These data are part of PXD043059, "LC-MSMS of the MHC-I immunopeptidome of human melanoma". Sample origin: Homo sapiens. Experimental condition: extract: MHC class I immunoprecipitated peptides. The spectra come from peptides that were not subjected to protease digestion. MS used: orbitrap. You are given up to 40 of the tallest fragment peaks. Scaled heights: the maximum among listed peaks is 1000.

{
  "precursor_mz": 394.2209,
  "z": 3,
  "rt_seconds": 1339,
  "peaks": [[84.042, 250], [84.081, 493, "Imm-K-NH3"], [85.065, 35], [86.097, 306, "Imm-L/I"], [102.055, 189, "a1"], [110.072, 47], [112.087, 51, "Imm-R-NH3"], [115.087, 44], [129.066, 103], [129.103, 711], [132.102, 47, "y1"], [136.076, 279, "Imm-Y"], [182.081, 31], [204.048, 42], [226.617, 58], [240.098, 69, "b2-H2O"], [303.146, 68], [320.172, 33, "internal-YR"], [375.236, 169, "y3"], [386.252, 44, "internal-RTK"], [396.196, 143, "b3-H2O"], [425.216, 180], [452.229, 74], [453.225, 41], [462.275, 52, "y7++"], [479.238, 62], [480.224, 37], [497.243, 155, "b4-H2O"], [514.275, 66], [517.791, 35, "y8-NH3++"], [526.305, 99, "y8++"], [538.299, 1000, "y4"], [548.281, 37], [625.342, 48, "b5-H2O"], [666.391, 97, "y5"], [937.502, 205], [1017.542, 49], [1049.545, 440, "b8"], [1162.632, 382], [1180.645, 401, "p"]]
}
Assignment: EQRTKYRSL
Assignment confidence: 0.99
Other contenders: none close
Calculated mass: 1179.6360 Da
Precursor mass error: +4.1 ppm
Intensity explained: 62%
Backbone bonds with an ion: 6 of 8
From protein: Cerebellar degeneration-related protein 2 (CDR2, Q01850)
Protein's organism: Homo sapiens
Neutral mass: 1179.641 Da
Order taken from the database: R3-T4, R7-S8